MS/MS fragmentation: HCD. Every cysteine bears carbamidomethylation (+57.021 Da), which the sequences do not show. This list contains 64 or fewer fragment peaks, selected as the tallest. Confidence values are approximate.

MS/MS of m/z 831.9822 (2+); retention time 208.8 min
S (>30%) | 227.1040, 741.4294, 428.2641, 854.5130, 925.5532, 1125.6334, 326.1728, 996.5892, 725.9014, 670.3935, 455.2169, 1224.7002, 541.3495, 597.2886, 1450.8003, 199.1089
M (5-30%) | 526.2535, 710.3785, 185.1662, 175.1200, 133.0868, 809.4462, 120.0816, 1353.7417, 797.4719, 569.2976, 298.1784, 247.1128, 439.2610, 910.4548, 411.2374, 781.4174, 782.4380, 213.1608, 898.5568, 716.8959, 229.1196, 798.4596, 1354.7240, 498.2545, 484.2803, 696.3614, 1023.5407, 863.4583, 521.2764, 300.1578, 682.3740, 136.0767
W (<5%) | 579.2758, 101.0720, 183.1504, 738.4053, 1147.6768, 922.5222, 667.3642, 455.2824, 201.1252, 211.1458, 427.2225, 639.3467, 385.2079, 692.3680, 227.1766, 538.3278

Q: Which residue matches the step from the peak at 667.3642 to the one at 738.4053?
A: For a gap of 71.0411, the match is alanine (A), with residue mass 71.0371.

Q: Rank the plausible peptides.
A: VLPEVEAALAEIPGVR - 99%

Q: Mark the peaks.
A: 175.1200 -> y_1; 183.1504 -> int(LP-CO); 185.1662 -> a_2; 199.1089 -> int(PE-CO); 201.1252 -> int(EV-CO); 211.1458 -> int(LP); 213.1608 -> b_2; 227.1040 -> int(PE); 229.1196 -> int(EV); 300.1578 -> int(VEA); 326.1728 -> int(PEV); 385.2079 -> int(EAAL); 411.2374 -> y_4-NH3; 428.2641 -> y_4; 439.2610 -> b_4; 455.2169 -> int(PEVE); 526.2535 -> int(PEVEA); 538.3278 -> b_5; 541.3495 -> y_5; 597.2886 -> int(PEVEAA); 667.3642 -> b_6; 670.3935 -> y_6; 716.8959 -> y_14-H2O++; 725.9014 -> y_14++; 738.4053 -> b_7; 741.4294 -> y_7; 782.4380 -> y_15++; 809.4462 -> b_8; 854.5130 -> y_8; 922.5222 -> b_9; 925.5532 -> y_9; 996.5892 -> y_10; 1125.6334 -> y_11; 1224.7002 -> y_12; 1353.7417 -> y_13; 1450.8003 -> y_14

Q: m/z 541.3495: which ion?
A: At m/z 541.3495 the ion is y_5, which denotes the last 5 residues (IPGVR), charge 1+.

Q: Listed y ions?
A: y1, y4, y5, y6, y7, y8, y9, y10, y11, y12, y13, y14 and y15.